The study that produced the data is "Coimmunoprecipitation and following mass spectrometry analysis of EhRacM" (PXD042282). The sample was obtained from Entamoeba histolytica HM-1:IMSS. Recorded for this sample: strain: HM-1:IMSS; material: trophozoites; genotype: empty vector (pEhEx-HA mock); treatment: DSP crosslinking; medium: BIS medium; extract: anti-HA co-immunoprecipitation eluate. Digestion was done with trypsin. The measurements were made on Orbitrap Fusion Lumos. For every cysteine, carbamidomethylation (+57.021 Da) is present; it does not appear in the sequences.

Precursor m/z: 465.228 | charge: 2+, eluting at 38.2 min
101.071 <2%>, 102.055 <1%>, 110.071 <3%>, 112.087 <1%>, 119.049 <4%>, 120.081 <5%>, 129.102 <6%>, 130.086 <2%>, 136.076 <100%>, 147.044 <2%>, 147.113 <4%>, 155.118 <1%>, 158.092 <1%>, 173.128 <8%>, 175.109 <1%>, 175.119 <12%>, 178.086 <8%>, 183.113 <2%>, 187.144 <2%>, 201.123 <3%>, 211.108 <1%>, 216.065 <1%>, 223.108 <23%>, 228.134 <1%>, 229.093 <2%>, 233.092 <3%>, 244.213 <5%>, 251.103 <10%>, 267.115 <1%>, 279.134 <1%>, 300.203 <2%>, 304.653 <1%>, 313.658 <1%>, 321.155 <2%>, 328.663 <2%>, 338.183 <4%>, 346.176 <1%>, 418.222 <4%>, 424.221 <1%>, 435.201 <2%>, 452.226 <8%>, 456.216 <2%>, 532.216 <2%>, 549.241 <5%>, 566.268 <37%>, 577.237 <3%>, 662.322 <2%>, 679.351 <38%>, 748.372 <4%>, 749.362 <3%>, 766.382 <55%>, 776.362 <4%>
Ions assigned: y(1) +R = 175.12 | y(2) +Y = 338.18 | y(3) +N = 452.23 | y(4) +N = 566.27 | y(5) +I = 679.35 | y(6) +S = 766.38 | b(2) +YS = 251.10 | y(1)-NH3 = 158.09 | y(2)-NH3 = 321.16 | y(3)-NH3 = 435.20 | y(4)-NH3 = 549.24 | y(5)-NH3 = 662.32 | y(6)-H2O = 748.37 | y(6)-NH3 = 749.36 | b(2)-H2O = 233.09 | b(3)-H2O = 346.18 | a(2) = 223.11 | internal SI-CO = 173.13 | internal SI-H2O = 183.11 | internal SI = 201.12 | internal IN = 228.13 | internal NN = 229.09 | immonium R-NH3 = 112.09 | immonium Y = 136.08
Putative peptide: YSINNYR
Estimated confidence: 0.99
PTMs: none
Molecular formula: C41H60N12O13
Monoisotopic mass: 928.4403 Da
Backbone bonds with an ion: 6 of 6
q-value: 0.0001
Protein: Mitogen-activated protein kinase (EHI_073650, A0A8U0WPV9)
Residues: 332-338
Protein's organism: Entamoeba histolytica
Neutral mass: 928.441 Da
Order taken from the database: none